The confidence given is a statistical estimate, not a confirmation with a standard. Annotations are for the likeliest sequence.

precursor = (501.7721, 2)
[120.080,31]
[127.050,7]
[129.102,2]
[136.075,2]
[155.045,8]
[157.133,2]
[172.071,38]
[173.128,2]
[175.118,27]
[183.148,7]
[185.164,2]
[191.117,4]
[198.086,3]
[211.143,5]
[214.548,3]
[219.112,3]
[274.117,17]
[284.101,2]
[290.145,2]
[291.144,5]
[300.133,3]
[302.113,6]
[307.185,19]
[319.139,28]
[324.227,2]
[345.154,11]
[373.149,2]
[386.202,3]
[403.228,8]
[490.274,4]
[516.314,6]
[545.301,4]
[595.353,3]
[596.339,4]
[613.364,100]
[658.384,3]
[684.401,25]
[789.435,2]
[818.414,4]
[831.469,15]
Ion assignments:
175.118 → y1
290.145 → y2
403.228 → y3
516.314 → y4
613.364 → y5
307.185 → y5^2+
684.401 → y6
831.469 → y7
172.071 → b2
319.139 → b3
386.202 → y3-NH3
595.353 → y5-H2O
596.339 → y5-NH3
155.045 → b2-NH3
302.113 → b3-NH3
373.149 → b4-NH3
291.144 → a3
183.148 → int(PI-CO)
191.117 → int(FA-CO)
211.143 → int(PI)
219.112 → int(FA)
324.227 → int(PIL)
120.080 → imm. F
Top candidate: GNFAPILDR [99%]
Molecular formula: C45H71N13O13 | Theoretical neutral mass: 1001.5294 Da | Matched intensity: 83% | Backbone bonds with an ion: 7 of 8 | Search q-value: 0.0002 | Order not shown by the fragments: G1-N2

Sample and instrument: The digestion used trypsin. Mass spectrometer used: Q Exactive HF.